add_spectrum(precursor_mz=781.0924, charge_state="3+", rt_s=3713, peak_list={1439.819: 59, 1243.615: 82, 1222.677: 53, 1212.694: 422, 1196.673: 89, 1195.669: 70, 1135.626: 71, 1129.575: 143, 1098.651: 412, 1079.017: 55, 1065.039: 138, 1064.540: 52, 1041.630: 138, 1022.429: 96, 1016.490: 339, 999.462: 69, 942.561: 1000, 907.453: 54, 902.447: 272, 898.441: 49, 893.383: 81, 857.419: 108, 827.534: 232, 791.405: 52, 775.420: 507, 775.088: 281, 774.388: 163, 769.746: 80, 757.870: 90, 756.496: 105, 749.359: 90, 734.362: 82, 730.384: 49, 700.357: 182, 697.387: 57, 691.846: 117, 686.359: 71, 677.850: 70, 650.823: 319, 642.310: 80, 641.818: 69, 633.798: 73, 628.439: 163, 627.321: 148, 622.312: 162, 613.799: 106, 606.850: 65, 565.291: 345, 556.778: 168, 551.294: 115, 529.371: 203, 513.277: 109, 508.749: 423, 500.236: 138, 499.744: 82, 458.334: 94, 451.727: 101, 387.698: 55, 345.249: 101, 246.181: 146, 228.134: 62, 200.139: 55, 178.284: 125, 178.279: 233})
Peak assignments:
* 246.181 = y2
* 345.249 = y3
* 458.334 = y4
* 529.371 = y5
* 628.439 = y6
* 756.496 = y7
* 827.534 = y8
* 942.561 = y9
* 1041.630 = y10
* 1098.651 = y11
* 1212.694 = y12
* 606.850 = y12++
* 1439.819 = y14
* 513.277 = b4
* 627.321 = b5
* 774.388 = b6
* 387.698 = b6++
* 902.447 = b7
* 451.727 = b7++
* 1016.490 = b8
* 508.749 = b8++
* 1129.575 = b9
* 565.291 = b9++
* 1243.615 = b10
* 622.312 = b10++
* 650.823 = b11++
* 700.357 = b12++
* 757.870 = b13++
* 857.419 = b15++
* 1195.669 = y12-NH3
* 999.462 = b8-NH3
* 499.744 = b8-H2O++
* 500.236 = b8-NH3++
* 556.778 = b9-NH3++
* 613.799 = b10-NH3++
* 641.818 = b11-H2O++
* 642.310 = b11-NH3++
* 691.846 = b12-NH3++
* 749.359 = b13-NH3++
* 898.441 = b16-NH3++
* 775.088 = prec-H2O+++
* 775.420 = prec-NH3+++
* 200.139 = NL-CO internal
* 228.134 = NL internal
* 1196.673 = y12-NH3 isotope
Peptide call: QRIDNFQNLNGVDAQVALVVK (very strong, 99%)
PTMs: none | Elemental formula: C102H169N31O32 | Monoisotopic mass: 2340.2550 Da | Explained intensity: 84% | Species: Bacillus subtilis | Precursor neutral mass: 2340.255 Da | Order not fixed by the main ion series: Q1-D4, V20-K21

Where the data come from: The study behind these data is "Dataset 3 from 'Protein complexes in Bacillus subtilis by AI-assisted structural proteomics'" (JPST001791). The sample was sourced from Bacillus subtilis subsp. subtilis str. 168. Recorded for this sample: strain: 168; material: cells, soluble proteome; treatment: in-cell crosslinking with DSSO; extract: crosslinked peptides enriched by cation exchange and size exclusion chromatography. enzyme=trypsin. These spectra were measured on Orbitrap Fusion Lumos.